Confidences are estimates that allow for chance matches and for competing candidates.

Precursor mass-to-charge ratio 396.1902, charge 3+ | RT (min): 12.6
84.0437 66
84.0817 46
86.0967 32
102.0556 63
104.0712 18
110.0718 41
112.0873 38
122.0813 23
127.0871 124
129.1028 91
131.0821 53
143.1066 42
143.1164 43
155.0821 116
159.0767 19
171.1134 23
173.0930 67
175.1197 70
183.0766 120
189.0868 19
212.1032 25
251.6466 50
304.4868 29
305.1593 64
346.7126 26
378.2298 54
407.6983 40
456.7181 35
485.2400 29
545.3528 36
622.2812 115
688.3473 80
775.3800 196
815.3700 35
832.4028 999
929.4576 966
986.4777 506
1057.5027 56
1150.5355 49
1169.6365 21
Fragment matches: 175.1197 = y1, 251.6466 = y4(2+), 688.3473 = y6, 775.3800 = y7, 832.4028 = y8, 929.4576 = y9, 986.4777 = y10, 1057.5027 = y11, 815.3700 = y8-17, 407.6983 = y8-18(2+), 456.7181 = y9-17(2+), 183.0766 = b2-18, 102.0556 = a1, 173.0930 = a2, 127.0871 = internal-GP-28, 155.0821 = internal-GP, 212.1032 = internal-GPG, 84.0437 = Imm-E-18, 112.0873 = Imm-R-17
Rank 1: EAGPGSGEGNRR
Match confidence: 0.99
Chemical formula: C45H75N19O19 | Explained intensity: 81% | Bonds covered: 8 of 11 | Source protein: MAP kinase-activating death domain protein (MADD, Q8WXG6) | Location: 897-908 | Species: Homo sapiens

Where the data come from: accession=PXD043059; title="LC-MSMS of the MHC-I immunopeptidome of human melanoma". In terms of species, the sample is from Homo sapiens. Conditions of this sample: extract: MHC class I immunoprecipitated peptides. The peptides under study were measured in the absence of a protease digestion step. The mass spectrometer used for acquisition was orbitrap.